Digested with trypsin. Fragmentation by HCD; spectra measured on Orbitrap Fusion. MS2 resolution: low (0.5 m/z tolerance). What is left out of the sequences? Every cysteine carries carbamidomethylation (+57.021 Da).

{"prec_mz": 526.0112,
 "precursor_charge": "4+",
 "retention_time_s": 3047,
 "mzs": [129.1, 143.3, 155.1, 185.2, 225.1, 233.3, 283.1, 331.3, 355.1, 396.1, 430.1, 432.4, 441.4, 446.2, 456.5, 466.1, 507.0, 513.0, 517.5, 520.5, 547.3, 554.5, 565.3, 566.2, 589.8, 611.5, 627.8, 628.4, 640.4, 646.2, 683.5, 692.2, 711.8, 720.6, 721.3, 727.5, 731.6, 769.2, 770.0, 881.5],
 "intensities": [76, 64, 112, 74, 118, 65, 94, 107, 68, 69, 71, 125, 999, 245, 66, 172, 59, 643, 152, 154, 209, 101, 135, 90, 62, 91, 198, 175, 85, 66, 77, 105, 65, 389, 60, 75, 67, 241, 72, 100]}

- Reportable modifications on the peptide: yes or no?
  No, none.

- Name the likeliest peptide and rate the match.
  HSPSGVPGQFTDFGQLDRR, 0.99

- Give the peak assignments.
  y2 +RR at 331.3, y3 +D at 446.2, y9^2 at 554.5, y10^2 +F at 627.8, y11^2 +Q at 692.2, y12^2 +G at 720.6, y13^2 +P at 769.2, y13^3 at 513.0, b2 +HS at 225.1, b5 +PSG at 466.1, b6 +V at 565.3, b6^2 at 283.1, y16-H2O^2 at 881.5, b6-H2O at 547.3

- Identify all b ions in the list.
  b2, b5 and b6.

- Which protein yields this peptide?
  MBL fold metallo-hydrolase (KEC54_22185, A0AAX3WC88), residues 174 to 192 (other genes whose proteins hold it: 1).